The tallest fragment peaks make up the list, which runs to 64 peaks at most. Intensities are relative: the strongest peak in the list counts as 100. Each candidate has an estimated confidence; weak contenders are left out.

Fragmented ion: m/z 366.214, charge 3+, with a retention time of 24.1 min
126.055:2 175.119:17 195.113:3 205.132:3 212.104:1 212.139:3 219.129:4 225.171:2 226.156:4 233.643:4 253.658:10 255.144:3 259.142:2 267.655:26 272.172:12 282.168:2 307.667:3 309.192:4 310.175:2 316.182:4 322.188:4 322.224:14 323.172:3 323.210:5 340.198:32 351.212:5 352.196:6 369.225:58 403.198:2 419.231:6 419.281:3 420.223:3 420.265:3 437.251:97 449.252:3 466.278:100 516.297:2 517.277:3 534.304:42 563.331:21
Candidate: KPNPPPPPPR
Confidence in the match: confident, 99%
Share of listed intensity explained: 89% | Protein: Protein Largen (PRR16, Q569H4) | Measured neutral mass: 1095.620 Da | Order not fixed by the main ion series: K1-P2
Matched peaks: y1 at 175.119, y2 at 272.172, y3 at 369.225, y4 at 466.278, y4^2+ at 233.643, y5 at 563.331, y5^2+ at 282.168, b2 at 226.156, b3 at 340.198, b4 at 437.251, b4^2+ at 219.129, b5 at 534.304, b5^2+ at 267.655, b6^2+ at 316.182, y2-NH3 at 255.144, y3-H2O at 351.212, y3-NH3 at 352.196, y4-NH3 at 449.252, b3-H2O at 322.188, b3-NH3 at 323.172, b4-NH3 at 420.223, b5-H2O at 516.297, b5-NH3 at 517.277, b5-NH3^2+ at 259.142, b6-NH3^2+ at 307.667, internal PP at 195.113, internal PN at 212.104

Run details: Sample species: Homo sapiens. The digest was prepared with trypsin. These are HCD spectra.